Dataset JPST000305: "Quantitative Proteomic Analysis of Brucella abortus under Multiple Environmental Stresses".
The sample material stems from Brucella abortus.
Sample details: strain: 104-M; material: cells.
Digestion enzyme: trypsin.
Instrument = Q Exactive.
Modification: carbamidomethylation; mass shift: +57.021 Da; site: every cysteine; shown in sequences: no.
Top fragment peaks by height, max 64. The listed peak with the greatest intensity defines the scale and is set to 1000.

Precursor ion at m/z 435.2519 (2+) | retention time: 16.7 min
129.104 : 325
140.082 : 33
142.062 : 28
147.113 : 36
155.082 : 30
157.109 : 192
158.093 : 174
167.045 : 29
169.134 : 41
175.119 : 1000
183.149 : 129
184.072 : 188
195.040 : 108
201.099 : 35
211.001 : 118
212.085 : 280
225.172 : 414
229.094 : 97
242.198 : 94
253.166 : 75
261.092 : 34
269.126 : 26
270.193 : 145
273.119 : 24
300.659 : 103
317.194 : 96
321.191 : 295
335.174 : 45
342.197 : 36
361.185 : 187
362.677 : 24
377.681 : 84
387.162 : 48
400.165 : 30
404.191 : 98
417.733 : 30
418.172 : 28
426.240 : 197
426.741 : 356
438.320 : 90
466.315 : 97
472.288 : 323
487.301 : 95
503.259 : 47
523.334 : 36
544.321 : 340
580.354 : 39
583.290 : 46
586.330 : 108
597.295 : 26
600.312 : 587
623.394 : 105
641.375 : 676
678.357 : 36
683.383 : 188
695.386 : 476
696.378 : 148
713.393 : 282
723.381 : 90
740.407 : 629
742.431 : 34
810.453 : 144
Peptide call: RLPVGGDR
Posterior probability: 99%
Modifications: none | Molecular formula: C36H64N14O11 | Share of listed intensity explained: 41% | Backbone bonds with an ion: 7 of 7 | Taxon: Brucella abortus | Measured neutral mass: 868.489 Da | Residues whose order the peaks leave open: none
Labelled peaks: 175.119 [y1] | 404.191 [y4] | 503.259 [y5] | 600.312 [y6] | 300.659 [y6++] | 713.393 [y7] | 270.193 [b2] | 466.315 [b4] | 523.334 [b5] | 580.354 [b6] | 695.386 [b7] | 157.109 [y1-H2O] | 158.093 [y1-NH3] | 273.119 [y2-NH3] | 387.162 [y4-NH3] | 583.290 [y6-NH3] | 253.166 [b2-NH3] | 678.357 [b7-NH3] | 242.198 [a2] | 438.320 [a4] | 426.741 [p-NH3++]